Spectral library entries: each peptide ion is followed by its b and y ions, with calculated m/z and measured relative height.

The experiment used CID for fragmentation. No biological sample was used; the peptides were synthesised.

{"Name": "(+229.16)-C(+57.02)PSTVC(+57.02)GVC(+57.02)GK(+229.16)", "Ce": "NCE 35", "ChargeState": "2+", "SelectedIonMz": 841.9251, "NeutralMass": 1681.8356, "masses": [1307.57, 1293.65, 1250.55, 1196.60, 1109.56, 1090.52, 1008.52, 991.45, 934.43, 909.45, 774.40, 749.42, 692.40, 675.33, 647.33, 598.80, 593.33, 574.29, 555.29, 487.25, 433.30, 390.20, 376.28, 375.21], "heights": [5, 100, 6, 8, 11, 14, 17, 8, 10, 43, 20, 25, 7, 17, 17, 11, 31, 6, 1, 1, 10, 36, 8, 2], "ann": ["b10", "y10", "b9", "y9", "y8", "b8", "y7", "b7", "b6", "y6", "b5", "y5", "y4", "b4", "y10^2+", "y9^2+", "y3", "b3", "y8^2+", "b2", "y2", "b1", "y1", "y5^2+"]}

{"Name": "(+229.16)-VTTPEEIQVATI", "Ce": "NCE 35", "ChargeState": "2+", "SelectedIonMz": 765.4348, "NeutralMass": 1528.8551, "masses": [1297.72, 1226.68, 1127.61, 999.54, 886.47, 644.40, 531.33, 403.26], "heights": [22, 67, 67, 100, 56, 11, 56, 11], "ann": ["b10", "b9", "b8", "y9", "b6", "y6", "b3", "y4"]}

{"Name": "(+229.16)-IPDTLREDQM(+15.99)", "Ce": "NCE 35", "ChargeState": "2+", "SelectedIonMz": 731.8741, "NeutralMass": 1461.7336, "masses": [1169.64, 1120.49, 908.41, 649.35, 585.32, 555.33, 527.81, 343.25], "heights": [3, 52, 31, 14, 100, 38, 3, 31], "ann": ["b8", "y9", "y7", "b9^2+", "b8^2+", "b3", "b7^2+", "b1"]}

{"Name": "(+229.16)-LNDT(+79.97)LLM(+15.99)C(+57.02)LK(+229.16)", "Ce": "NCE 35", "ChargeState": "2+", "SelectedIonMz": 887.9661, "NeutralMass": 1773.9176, "masses": [1432.68, 1399.66, 1318.63, 1286.57, 1203.61, 1126.54, 1022.59, 979.51, 909.51, 866.42, 796.43, 753.34, 716.84, 659.82, 649.39, 602.31, 572.32, 489.36, 457.30, 376.28, 343.25], "heights": [7, 10, 5, 3, 26, 10, 62, 30, 20, 9, 26, 10, 2, 2, 29, 2, 100, 10, 12, 25, 13], "ann": ["y9", "b9", "y8", "b8", "y7", "b7", "y6", "b6", "y5", "b5", "y4", "b4", "y9^2+", "y8^2+", "y3", "y7^2+", "b3", "y2", "b2", "y1", "b1"]}

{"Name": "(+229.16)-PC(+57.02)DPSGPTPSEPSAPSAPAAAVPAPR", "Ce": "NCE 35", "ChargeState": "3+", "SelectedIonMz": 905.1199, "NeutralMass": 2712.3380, "masses": [1864.86, 1609.74, 1538.70, 1451.67, 1359.74, 1354.61, 1262.69, 1225.57, 1194.07, 1175.65, 1138.54, 1104.62, 1056.54, 1041.49, 1008.01, 1007.56, 964.50, 940.44, 935.99, 920.53, 887.46, 849.49, 843.39, 836.94, 788.41, 786.37, 752.44, 744.89, 699.33, 681.40, 680.37, 631.85, 610.37, 602.28, 588.33, 552.81, 539.33, 504.29, 487.25, 460.77, 440.26, 425.25, 376.72, 343.21], "heights": [2, 9, 4, 4, 12, 29, 2, 9, 9, 4, 7, 54, 7, 52, 7, 7, 7, 7, 5, 11, 100, 46, 23, 39, 9, 16, 9, 7, 5, 16, 43, 4, 9, 12, 9, 14, 12, 7, 4, 4, 21, 2, 7, 4], "ann": ["b17", "b14", "b13", "b12", "y15", "b11", "y14", "b10", "y25^2+", "y13", "b9", "y12", "y23^2+", "b8", "y22^2+", "y11", "y21^2+", "b7", "y20^2+", "y10", "y19^2+", "y9", "b6", "y18^2+", "y17^2+", "b5", "y8", "y16^2+", "b4", "y7", "y15^2+", "y14^2+", "y6", "b3", "y13^2+", "y12^2+", "y5", "y11^2+", "b2", "y10^2+", "y4", "y9^2+", "y8^2+", "y3"]}

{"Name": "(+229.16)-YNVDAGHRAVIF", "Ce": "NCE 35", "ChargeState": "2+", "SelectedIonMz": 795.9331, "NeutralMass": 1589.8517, "masses": [1198.63, 1084.59, 986.49, 985.52, 870.49, 849.43, 742.44, 721.37, 713.39, 656.85, 607.32, 606.34, 605.38, 599.82, 571.80, 507.28, 493.75, 393.23], "heights": [8, 5, 8, 11, 84, 7, 4, 100, 61, 31, 17, 7, 4, 2, 8, 9, 3, 5], "ann": ["y11", "y10", "b7", "y9", "y8", "b6", "y6", "b4", "b11^2+", "b10^2+", "b9^2+", "b3", "y5", "y11^2+", "b8^2+", "b2", "b7^2+", "b1"]}

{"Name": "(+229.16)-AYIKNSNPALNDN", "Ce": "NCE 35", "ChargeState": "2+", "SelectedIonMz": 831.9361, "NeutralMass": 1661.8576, "masses": [1415.78, 1301.74, 1188.66, 1117.62, 1020.57, 958.42, 906.52, 844.38, 819.49, 765.91, 757.35, 708.40, 705.45, 651.37, 643.30, 600.30, 594.83, 577.35, 559.31, 546.25, 543.76, 510.79, 475.21, 453.77, 362.13, 301.21, 248.09], "heights": [2, 32, 23, 3, 100, 7, 14, 2, 7, 66, 27, 18, 19, 36, 86, 3, 8, 6, 2, 2, 2, 9, 6, 1, 8, 1, 2], "ann": ["b11", "b10", "b9", "b8", "b7", "y9", "b6", "y8", "b5", "b12^2+", "y7", "b11^2+", "b4", "b10^2+", "y6", "y11^2+", "b9^2+", "b3", "b8^2+", "y5", "y10^2+", "b7^2+", "y4", "b6^2+", "y3", "b1", "y2"]}

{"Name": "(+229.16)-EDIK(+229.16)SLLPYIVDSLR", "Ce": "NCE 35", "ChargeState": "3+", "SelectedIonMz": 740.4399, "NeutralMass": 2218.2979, "masses": [1275.73, 1257.78, 1188.70, 1144.70, 1075.61, 1031.61, 1023.10, 966.56, 962.53, 944.58, 931.05, 923.04, 873.54, 865.48, 817.00, 815.99, 759.45, 702.41, 677.92, 629.39, 589.33, 587.32, 572.85, 516.31, 490.26, 481.77, 474.24, 472.79, 375.24, 359.21], "heights": [4, 11, 3, 3, 16, 33, 5, 6, 71, 2, 8, 71, 74, 13, 9, 22, 14, 7, 4, 100, 7, 2, 77, 20, 3, 3, 40, 15, 33, 3], "ann": ["y11", "b7", "y10", "b6", "y9", "b5", "b14^2+", "b13^2+", "y8", "b4", "y14^2+", "b12^2+", "y13^2+", "y7", "y12^2+", "b10^2+", "b9^2+", "y6", "b8^2+", "b7^2+", "y5", "b3", "b6^2+", "b5^2+", "y4", "y8^2+", "b2", "b4^2+", "y3", "b1"]}

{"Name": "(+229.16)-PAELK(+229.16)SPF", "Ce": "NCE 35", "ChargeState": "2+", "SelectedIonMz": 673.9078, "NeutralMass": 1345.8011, "masses": [1084.68, 1020.59, 997.64, 949.56, 820.51, 707.43, 640.39, 591.37, 542.84, 527.30, 510.80, 499.33, 475.28, 398.26, 354.22, 350.17, 263.14], "heights": [7, 7, 6, 11, 38, 21, 20, 66, 100, 59, 2, 97, 1, 14, 2, 4, 8], "ann": ["b6", "y7", "b5", "y6", "y5", "y4", "b4", "b7^2+", "b6^2+", "b3", "y7^2+", "b5^2+", "y6^2+", "b2", "y4^2+", "y3", "y2"]}